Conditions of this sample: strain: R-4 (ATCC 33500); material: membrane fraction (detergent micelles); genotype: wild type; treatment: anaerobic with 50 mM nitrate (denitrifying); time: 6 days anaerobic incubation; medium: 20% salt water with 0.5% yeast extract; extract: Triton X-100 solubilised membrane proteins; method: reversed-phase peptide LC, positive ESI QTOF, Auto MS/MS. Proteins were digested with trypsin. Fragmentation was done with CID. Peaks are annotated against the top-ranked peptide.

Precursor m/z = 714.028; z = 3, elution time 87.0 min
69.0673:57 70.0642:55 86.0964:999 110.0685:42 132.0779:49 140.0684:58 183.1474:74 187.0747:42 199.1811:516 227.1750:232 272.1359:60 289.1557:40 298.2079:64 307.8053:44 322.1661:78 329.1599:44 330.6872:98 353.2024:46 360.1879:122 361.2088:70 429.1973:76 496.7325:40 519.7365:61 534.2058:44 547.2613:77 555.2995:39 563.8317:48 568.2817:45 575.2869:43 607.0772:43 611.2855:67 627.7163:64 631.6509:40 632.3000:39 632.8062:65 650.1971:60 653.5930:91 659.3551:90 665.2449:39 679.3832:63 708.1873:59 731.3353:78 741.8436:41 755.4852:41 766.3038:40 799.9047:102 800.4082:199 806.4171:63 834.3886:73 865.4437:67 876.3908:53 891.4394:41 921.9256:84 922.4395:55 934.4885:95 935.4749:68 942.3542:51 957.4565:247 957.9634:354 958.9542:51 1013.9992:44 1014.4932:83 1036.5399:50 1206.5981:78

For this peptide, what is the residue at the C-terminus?
Arginine, R.

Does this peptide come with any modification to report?
No, none to report.

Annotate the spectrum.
{"y5": 659.3551, "y6 +F": 806.4171, "y8 +GA": 934.4885, "y14^2+": 799.9047, "y16^2+ +DE": 921.9256, "y17^2+ +A": 957.4565, "y18^2+ +L": 1013.9992, "b2 +IL": 227.1750, "b3 +A": 298.2079, "b9^2+": 496.7325, "b10^2+ +T": 547.2613, "b11 +L": 1206.5981, "y2-NH3": 272.1359, "a2": 199.1811, "int. LADE": 429.1973, "P immonium": 70.0642, "L/I immonium": 86.0964, "H immonium": 110.0685, "y17^2+ isotope": 957.9634, "y18^2+ isotope": 1014.4932}

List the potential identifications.
ILADEPDHTTLGAFWLANR
How sure: 0.99

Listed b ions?
b2, b3, b9, b10 and b11.

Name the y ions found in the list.
y5, y6, y8, y14, y16, y17 and y18.